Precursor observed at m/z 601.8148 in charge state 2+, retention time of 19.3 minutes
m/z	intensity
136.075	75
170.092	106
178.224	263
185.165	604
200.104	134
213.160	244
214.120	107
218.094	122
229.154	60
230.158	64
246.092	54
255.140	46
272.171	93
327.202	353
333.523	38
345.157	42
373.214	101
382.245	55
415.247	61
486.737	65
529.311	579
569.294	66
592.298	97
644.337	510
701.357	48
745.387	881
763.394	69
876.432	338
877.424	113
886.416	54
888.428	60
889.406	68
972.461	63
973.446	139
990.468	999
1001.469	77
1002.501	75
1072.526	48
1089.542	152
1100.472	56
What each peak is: 272.171 y2 +PR, 373.214 y3 +T, 529.311 y5 +GV, 644.337 y6 +N(+0.98), 745.387 y7 +T, 876.432 y8 +M, 990.468 y9 +N, 1089.542 y10 +V, 213.160 b2 +IV, 327.202 b3 +N, 972.461 y9-H2O, 973.446 y9-NH3, 486.737 y9-H2O++, 185.165 a2, 214.120 int VN, 218.094 int NM-CO, 246.092 int NM, 345.157 int VNM
Match: IVNMTN(+0.98)GVTPR [99%]
Modifications: deamidation on N6
Theoretical neutral mass: 1201.6125 Da
Error: +2.1 ppm
Matched intensity: 76%
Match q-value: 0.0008
Observed mass: 1201.615 Da
Stretches of unproven order: G7-V8, P10-R11

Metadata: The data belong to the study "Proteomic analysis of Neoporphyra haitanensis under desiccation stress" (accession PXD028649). Source species: Pyropia haitanensis. Sample conditions: material: thalli; treatment: desiccation to 5% relative water content. The sample was digested using trypsin. Data were collected with HCD fragmentation on Orbitrap Fusion Lumos.